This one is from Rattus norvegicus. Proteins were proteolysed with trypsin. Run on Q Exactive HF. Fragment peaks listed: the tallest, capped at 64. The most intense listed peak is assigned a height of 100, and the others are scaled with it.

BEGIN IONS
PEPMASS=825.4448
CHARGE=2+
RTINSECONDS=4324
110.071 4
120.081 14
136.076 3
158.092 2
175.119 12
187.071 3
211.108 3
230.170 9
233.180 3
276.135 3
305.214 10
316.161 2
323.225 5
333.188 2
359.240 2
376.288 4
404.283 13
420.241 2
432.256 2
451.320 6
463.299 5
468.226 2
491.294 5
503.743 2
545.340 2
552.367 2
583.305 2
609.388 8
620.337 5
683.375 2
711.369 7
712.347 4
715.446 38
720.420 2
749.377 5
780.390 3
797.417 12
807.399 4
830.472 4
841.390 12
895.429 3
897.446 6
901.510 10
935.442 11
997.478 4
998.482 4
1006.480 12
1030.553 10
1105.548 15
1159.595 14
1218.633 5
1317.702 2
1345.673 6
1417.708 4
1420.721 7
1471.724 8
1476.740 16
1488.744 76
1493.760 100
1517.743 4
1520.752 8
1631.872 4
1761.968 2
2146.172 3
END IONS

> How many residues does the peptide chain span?
Length: 12 residues.

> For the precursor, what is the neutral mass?
With 1.00728 as the proton mass, (m/z − 1.00728) × 2 = 1648.875 Da.

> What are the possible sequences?
  [+304.2071]-WEEADAVIVSAR, firm, 99%

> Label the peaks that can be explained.
y7 715.45, b7 1105.55, y11 1159.60, b6 1006.48, y1 175.12, b5 935.44, y10 1030.55, y9 901.51, whole tag 305.21, b3 749.38, b2 620.34, b1 491.29, b8 1218.63, a1 463.30, y8 830.47, y5 545.34, y1-NH3 158.09, y4 432.26, y3 333.19, y3-NH3 316.16, b9 1317.70

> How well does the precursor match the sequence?
The theoretical m/z is 825.4445, which gives an error of +0.3 ppm.

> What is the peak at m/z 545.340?
m/z 545.340 is labelled y5, which refers to the last 5 residues (IVSAR), charge 1+.